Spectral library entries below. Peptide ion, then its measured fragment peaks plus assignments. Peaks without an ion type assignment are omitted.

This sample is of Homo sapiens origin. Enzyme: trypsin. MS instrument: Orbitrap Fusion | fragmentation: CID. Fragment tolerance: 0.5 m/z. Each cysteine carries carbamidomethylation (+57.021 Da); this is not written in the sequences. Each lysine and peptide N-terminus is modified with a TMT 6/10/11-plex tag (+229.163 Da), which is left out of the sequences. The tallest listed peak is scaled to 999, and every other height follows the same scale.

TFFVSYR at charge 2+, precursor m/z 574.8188
175.06[481] y1
321.15[435] y2-NH3
331.29[574] b1
408.14[377] y3-NH3
478.34[517] b2
625.28[957] b3
724.33[999] b4
Estimated confidence: confident, 98%

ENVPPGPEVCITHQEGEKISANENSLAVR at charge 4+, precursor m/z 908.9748
473.29[166] b2
544.32[183] a3
572.31[473] b3
573.32[128] b3 isotope
669.36[62] b4
704.61[136] y17(3+)
766.08[128] y12(2+)
829.21[117] y20(3+)
862.30[163] y21(3+)
894.88[137] b14(2+)
923.71[276] y15(2+)
937.66[119] y23(3+)
959.33[72] b15(2+)
973.40[60] y9
978.53[132] b16-H2O(2+) or y16-H2O(2+)
1021.53[999] y26(3+)
1049.40[127] b8
1051.86[78] b17(2+)
1056.50[251] y17(2+)
1097.03[63] b26(3+)
1107.06[399] y18(2+)
1120.66[125] a9 or b27(3+)
1292.69[82] y21(2+)
1434.60[87] y24(2+)
1483.22[106] y25(2+)
Estimated confidence: confident, 99%

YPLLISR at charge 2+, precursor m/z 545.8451
175.03[82] y1
245.13[87] y2-NH3 or y4(2+)
262.10[29] y2
365.30[274] a1
393.25[531] b1
394.22[55] b1 isotope
488.21[42] y4
537.00[675] precursor-H2O(2+)
601.38[30] y5
603.34[168] b3
680.41[38] y6-H2O
698.34[999] y6
699.36[295] y6 isotope
716.38[463] b4
829.37[309] b5
830.39[78] b5 isotope
916.40[202] b6
Estimated confidence: confident, 99%

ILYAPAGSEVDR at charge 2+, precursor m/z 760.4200
315.27[200] a1
343.30[417] b1
389.24[82] y3
428.45[49] a2
456.37[464] b2
457.27[71] b2 isotope
591.38[98] a3
619.46[556] b3
620.46[76] b3 isotope
645.31[65] y6-NH3
662.43[167] y6 or a4
690.64[997] b4
733.39[138] y7
734.31[51] y7 isotope
751.41[232] precursor-H2O(2+)
830.42[999] y8
858.34[102] b6
901.43[561] y9
1064.59[873] y10
1177.36[767] y11
1178.46[202] y11 isotope
1345.56[417] b11
1346.51[119] b11 isotope
Estimated confidence: confident, 99%